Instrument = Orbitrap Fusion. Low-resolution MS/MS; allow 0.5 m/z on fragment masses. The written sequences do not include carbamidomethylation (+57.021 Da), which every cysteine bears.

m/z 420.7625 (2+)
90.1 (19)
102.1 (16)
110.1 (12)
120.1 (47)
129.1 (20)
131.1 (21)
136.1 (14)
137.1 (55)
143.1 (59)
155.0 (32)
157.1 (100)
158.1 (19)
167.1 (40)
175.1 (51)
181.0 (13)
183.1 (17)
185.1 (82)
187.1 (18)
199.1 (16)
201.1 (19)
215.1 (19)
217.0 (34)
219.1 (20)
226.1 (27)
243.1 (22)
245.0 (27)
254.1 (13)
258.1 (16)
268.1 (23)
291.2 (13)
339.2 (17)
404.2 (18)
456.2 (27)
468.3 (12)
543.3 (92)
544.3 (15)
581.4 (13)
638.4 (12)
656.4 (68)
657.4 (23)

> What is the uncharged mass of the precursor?
Mass (neutral) 839.510 Da, computed as (m/z − 1.00728) × 2.

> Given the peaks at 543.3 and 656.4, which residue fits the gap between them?
The distance between the peaks is 113.1, which fits the residue mass of leucine or isoleucine (L/I), 113.1.

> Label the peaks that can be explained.
a2 = 157.1 | y5 = 543.3 | y1 or b2 = 185.1 | y6 = 656.4 | y1-H2O or b2-H2O = 167.1 | y4 or b5 = 456.2 | y6 isotope = 657.4 | y5 isotope = 544.3 | b7-H2O or y6-H2O = 638.4

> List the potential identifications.
ALLSAVTR[+10.0083] (secure)

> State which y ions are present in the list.
y5 and y6.

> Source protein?
Catenin alpha-1 (CTNNA1, P35221), residues 130 to 137; the same sequence is also encoded elsewhere (other genes: 1).

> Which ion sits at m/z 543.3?
m/z 543.3 = y5; the last 5 residues (SAVTR), charge 1+.

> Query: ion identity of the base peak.
m/z: 157.1 | Ion: a2 | Description: the first 2 residues (AL), charge 1+, minus CO